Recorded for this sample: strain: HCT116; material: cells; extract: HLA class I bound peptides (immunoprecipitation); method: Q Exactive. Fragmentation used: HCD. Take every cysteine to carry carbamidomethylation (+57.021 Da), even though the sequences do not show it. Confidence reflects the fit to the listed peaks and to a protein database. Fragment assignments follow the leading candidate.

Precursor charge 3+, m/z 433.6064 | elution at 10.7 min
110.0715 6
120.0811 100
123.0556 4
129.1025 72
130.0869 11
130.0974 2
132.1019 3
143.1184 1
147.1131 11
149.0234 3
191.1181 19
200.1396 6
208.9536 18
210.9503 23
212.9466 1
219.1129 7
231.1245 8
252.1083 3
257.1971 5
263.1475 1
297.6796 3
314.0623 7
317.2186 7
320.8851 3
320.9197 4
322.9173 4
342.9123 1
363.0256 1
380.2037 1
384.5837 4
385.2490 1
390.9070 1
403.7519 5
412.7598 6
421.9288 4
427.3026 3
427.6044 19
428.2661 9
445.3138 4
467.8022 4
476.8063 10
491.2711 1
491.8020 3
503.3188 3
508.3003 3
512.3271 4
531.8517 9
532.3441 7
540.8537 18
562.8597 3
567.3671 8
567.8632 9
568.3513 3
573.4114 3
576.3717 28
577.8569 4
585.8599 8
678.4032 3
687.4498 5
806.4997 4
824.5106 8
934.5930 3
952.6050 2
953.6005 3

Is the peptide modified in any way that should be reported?
No reportable modification.

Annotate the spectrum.
  147.1131 y_1 +K
  317.2186 y_3 +GL
  445.3138 y_4 +K
  573.4114 y_5 +K
  687.4498 y_6 +N
  824.5106 y_7 +H
  412.7598 y_7(2+)
  952.6050 y_8 +K
  476.8063 y_8(2+)
  540.8537 y_9(2+) +K
  576.3717 y_10(2+) +A
  384.5837 y_10(3+)
  219.1129 b_2 +FA
  491.8020 b_8(2+)
  129.1025 y_1-18
  130.0869 y_1-17
  427.3026 y_4-18
  532.3441 y_9-17(2+)
  567.8632 y_10-17(2+)
  297.6796 b_5-18(2+)
  191.1181 a_2
  427.6044 precursor-18(3+)
  200.1396 int AK
  252.1083 int HN
  257.1971 int KK
  380.2037 int KHN
  508.3003 int KKHN
  110.0715 immonium H
  120.0811 immonium F
  953.6005 y_8 13C

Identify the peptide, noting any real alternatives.
  FAKKHNKKGLK	almost certain, 99%